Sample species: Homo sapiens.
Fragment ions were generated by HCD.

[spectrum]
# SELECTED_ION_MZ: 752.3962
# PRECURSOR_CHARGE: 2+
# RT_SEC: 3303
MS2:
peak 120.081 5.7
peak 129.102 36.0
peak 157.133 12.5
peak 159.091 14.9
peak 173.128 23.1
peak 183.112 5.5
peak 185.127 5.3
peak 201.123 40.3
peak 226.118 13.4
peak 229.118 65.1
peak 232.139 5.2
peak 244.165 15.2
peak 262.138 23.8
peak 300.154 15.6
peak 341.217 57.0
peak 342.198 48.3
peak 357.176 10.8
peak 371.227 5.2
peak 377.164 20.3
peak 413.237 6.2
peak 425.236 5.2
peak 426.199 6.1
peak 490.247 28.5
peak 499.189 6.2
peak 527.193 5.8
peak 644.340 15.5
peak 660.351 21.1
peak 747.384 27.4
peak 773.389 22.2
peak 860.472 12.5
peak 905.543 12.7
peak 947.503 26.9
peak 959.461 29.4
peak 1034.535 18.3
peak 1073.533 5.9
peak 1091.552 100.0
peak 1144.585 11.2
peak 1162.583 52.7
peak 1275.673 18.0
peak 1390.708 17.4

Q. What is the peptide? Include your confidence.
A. IDLAGSSLSGILDKD
Reliability: near certain, 99%

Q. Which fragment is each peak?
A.
- 262.138: y2
- 377.164: y3
- 490.247: y4
- 660.351: y6
- 747.384: y7
- 860.472: y8
- 947.503: y9
- 1034.535: y10
- 1091.552: y11
- 1162.583: y12
- 1275.673: y13
- 1390.708: y14
- 229.118: b2
- 342.198: b3
- 413.237: b4
- 1073.533: y11-H2O
- 1144.585: y12-H2O
- 201.123: a2
- 157.133: internal LA-CO
- 185.127: internal LA
- 300.154: internal DLA
- 357.176: internal DLAG
- 371.227: internal LSGI

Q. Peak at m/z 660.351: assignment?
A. mz=660.351; ion=y6; description=the last 6 residues (GILDKD), charge 1+

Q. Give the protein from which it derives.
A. SH3 domain-containing kinase-binding protein 1 (SH3KBP1, Q96B97), residues 439 to 453.

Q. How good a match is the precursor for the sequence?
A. With a calculated m/z of 752.3987, the error comes to -3.3 ppm.

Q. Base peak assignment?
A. The ion observed at m/z 1091.552 is y11. It represents the last 11 residues (GSSLSGILDKD), charge 1+.